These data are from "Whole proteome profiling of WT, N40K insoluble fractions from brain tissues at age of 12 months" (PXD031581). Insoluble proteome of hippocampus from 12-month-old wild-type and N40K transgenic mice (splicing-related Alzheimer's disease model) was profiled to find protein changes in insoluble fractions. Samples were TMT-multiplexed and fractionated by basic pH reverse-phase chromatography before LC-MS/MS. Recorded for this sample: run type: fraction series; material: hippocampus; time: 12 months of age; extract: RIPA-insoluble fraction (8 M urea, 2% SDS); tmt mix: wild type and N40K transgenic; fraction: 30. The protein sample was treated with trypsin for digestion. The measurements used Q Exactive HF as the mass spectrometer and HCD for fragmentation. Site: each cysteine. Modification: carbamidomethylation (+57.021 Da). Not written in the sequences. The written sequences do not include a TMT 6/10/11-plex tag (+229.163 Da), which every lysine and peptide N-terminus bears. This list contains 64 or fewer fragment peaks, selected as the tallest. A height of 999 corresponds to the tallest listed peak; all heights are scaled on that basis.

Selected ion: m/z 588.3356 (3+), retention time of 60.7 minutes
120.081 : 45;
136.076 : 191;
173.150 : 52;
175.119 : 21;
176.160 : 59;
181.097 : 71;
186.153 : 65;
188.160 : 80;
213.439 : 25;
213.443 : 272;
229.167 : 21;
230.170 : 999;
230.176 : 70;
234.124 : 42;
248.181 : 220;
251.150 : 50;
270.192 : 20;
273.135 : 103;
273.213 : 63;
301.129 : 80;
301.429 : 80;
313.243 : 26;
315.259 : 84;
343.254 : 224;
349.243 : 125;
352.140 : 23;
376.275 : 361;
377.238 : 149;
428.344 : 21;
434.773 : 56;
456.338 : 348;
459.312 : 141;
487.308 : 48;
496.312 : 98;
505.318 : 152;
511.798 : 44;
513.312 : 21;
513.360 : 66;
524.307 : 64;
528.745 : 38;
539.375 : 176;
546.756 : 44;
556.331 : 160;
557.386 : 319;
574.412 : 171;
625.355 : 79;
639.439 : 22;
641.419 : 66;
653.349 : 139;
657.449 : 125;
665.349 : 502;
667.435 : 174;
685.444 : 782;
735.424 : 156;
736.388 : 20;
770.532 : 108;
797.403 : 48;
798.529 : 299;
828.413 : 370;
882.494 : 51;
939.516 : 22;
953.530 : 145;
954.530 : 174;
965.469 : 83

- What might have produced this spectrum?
  1. LLTQLHYCEK	99%

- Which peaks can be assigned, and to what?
  136.076 [Imm-Y]; 230.170 [intact tag]; 251.150 [int(LH)]; 273.135 [int(HY-CO)]; 301.129 [int(HY)]; 315.259 [a1]; 343.254 [b1]; 376.275 [y1]; 428.344 [a2]; 456.338 [b2]; 487.308 [y2-H2O]; 505.318 [y2]; 539.375 [b3-H2O]; 557.386 [b3]; 657.449 [a4]; 665.349 [y3]; 667.435 [b4-H2O]; 685.444 [b4]; 770.532 [a5]; 798.529 [b5]; 828.413 [y4]; 965.469 [y5]

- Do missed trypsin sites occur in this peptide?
  No.

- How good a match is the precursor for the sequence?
  Error in ppm: -0.2 (calculated m/z 588.3357).

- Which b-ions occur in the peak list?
  b1, b2, b3, b4 and b5.